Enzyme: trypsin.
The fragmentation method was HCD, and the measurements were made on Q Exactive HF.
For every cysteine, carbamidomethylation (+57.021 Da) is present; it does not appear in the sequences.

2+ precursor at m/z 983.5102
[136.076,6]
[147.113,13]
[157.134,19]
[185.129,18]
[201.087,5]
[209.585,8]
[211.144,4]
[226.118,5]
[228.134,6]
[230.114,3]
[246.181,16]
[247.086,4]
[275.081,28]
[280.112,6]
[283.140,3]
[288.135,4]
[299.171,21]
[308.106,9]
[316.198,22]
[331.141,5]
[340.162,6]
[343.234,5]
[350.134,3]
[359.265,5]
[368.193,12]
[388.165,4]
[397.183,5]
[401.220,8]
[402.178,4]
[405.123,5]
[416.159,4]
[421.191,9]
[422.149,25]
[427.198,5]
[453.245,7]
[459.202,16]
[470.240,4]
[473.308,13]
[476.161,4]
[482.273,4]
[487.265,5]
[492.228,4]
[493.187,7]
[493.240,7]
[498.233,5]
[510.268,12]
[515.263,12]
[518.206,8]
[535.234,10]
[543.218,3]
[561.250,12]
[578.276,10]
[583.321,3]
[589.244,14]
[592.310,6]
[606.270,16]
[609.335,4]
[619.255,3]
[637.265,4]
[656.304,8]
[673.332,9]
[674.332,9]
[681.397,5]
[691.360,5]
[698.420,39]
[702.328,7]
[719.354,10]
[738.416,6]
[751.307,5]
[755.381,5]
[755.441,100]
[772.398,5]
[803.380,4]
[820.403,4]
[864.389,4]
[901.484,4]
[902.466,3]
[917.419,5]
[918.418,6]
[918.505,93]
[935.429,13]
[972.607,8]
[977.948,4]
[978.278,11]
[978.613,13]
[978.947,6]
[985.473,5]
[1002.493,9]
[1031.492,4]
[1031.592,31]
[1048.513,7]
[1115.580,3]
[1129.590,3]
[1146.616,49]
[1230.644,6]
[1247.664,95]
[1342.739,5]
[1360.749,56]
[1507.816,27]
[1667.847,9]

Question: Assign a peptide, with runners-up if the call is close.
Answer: ALNCFLTDIYGPQNIVK - very strong, 99%

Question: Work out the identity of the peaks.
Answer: 147.113 y1 +K, 246.181 y2 +V, 359.265 y3 +I, 473.308 y4 +N, 698.420 y6 +PQ, 755.441 y7 +G, 918.505 y8 +Y, 1031.592 y9 +I, 1146.616 y10 +D, 1247.664 y11 +T, 1360.749 y12 +L, 1507.816 y13 +F, 1667.847 y14 +C, 185.129 b2 +AL, 299.171 b3 +N, 459.202 b4 +C, 606.270 b5 +F, 719.354 b6 +L, 820.403 b7 +T, 935.429 b8 +D, 1048.513 b9 +I, 681.397 y6-NH3, 738.416 y7-NH3, 901.484 y8-NH3, 1129.590 y10-NH3, 1230.644 y11-NH3, 1342.739 y12-H2O, 589.244 b5-NH3, 702.328 b6-NH3, 803.380 b7-NH3, 917.419 b8-H2O, 1031.492 b9-NH3, 157.134 a2, 578.276 a5, 691.360 a6, 226.118 int. PQ, 228.134 int. LN, 247.086 int. NC-CO, 275.081 int. NC, 280.112 int. CF-CO, 283.140 int. GPQ, 308.106 int. CF, 340.162 int. PQN, 388.165 int. LNC, 397.183 int. GPQN, 421.191 int. CFL, 422.149 int. NCF, 453.245 int. PQNI, 535.234 int. LNCF, 136.076 Imm-Y

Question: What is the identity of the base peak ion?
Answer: m/z 755.441 is identified as y7, representing the last 7 residues (GPQNIVK), charge 1+.

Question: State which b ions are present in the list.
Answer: b2, b3, b4, b5, b6, b7, b8 and b9.

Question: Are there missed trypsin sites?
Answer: No missed cleavages.

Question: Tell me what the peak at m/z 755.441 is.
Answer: The annotation at m/z 755.441 is y7, which stands for the last 7 residues (GPQNIVK), charge 1+.